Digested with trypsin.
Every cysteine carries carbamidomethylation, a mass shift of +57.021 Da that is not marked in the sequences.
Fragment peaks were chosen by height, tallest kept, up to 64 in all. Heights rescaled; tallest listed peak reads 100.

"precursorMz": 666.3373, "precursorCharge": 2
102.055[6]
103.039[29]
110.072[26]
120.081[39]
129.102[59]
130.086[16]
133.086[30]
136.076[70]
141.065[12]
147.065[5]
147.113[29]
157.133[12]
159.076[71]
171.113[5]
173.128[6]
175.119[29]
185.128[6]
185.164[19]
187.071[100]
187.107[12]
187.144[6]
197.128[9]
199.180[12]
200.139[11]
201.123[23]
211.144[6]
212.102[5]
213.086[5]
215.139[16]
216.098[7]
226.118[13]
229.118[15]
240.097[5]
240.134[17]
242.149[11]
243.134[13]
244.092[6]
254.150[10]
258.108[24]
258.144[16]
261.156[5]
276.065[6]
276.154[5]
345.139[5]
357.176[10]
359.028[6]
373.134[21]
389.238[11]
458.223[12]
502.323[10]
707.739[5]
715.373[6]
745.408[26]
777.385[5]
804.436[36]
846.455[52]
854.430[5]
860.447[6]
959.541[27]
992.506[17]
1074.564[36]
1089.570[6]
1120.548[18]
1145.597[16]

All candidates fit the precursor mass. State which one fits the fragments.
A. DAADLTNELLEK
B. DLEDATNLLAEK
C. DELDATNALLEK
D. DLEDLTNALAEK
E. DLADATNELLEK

Best fit: A

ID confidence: secure
Ion assignments: 147.113 (y1), 276.154 (y2), 389.238 (y3), 502.323 (y4), 745.408 (y6), 846.455 (y7), 959.541 (y8), 1074.564 (y9), 1145.597 (y10), 187.071 (b2), 258.108 (b3), 373.134 (b4), 129.102 (y1-H2O), 130.086 (y1-NH3), 258.144 (y2-H2O), 240.097 (b3-H2O), 159.076 (a2), 345.139 (a4), 187.144 (LT-CO internal), 197.128 (LT-H2O internal), 201.123 (DL-CO internal), 215.139 (LT internal), 216.098 (TN internal), 229.118 (DL internal), 243.134 (EL internal), 244.092 (NE internal), 357.176 (NEL internal), 458.223 (LTNE internal), 102.055 (immonium E)